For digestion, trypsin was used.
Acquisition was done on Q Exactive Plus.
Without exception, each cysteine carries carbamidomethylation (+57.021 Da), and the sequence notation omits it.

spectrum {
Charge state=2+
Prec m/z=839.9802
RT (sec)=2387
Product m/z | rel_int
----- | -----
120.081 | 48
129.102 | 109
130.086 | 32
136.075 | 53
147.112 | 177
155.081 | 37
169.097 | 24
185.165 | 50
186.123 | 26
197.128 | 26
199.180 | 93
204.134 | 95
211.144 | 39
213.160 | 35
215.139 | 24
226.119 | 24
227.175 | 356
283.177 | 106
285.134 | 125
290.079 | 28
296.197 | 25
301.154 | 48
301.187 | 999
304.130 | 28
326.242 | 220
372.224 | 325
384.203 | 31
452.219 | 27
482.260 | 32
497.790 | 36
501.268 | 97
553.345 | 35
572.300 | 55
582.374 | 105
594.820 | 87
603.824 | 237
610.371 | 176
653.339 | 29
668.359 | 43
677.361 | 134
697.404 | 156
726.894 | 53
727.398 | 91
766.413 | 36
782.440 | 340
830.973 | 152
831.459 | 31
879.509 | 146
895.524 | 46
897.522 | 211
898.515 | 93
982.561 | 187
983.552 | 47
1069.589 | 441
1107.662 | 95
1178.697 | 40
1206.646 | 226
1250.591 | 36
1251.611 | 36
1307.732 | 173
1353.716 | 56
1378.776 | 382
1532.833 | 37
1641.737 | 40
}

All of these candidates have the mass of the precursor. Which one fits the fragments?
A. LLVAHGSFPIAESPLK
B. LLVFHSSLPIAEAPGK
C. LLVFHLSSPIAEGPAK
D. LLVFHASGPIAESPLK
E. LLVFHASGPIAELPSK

Answer: B (LLVFHSSLPIAEAPGK). The b and y ion matches total 7 for A, 26 for B, 20 for C, 11 for D and 11 for E.

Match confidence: 0.99
Assignments:
120.081: immonium F
129.102: y(1)-H2O
130.086: y(1)-NH3
147.112: y(1)
155.081: int. PG
169.097: int. AP
185.165: int. LV-CO
186.123: y(2)-H2O
199.180: a(2)
204.134: y(2)
211.144: int. LP
213.160: int. LV
226.119: int. APG
227.175: b(2)
283.177: y(3)-H2O
285.134: int. FH
301.187: y(3)
326.242: b(3)
372.224: y(4)
384.203: int. VFH
482.260: int. PIAEA
497.790: b(9)^2+
501.268: y(5)
572.300: y(6)
582.374: a(5)
594.820: y(12)-H2O^2+
603.824: y(12)^2+
610.371: b(5)
668.359: y(7)-NH3
677.361: y(13)^2+
697.404: b(6)
726.894: y(14)^2+
727.398: y(14)^2+ M+1
782.440: y(8)
830.973: prec-H2O^2+
831.459: prec-NH3^2+
879.509: b(8)-H2O
895.524: y(9)
897.522: b(8)
982.561: y(10)
1069.589: y(11)
1107.662: b(10)
1178.697: b(11)
1206.646: y(12)
1307.732: b(12)
1353.716: y(13)
1378.776: b(13)
1532.833: b(15)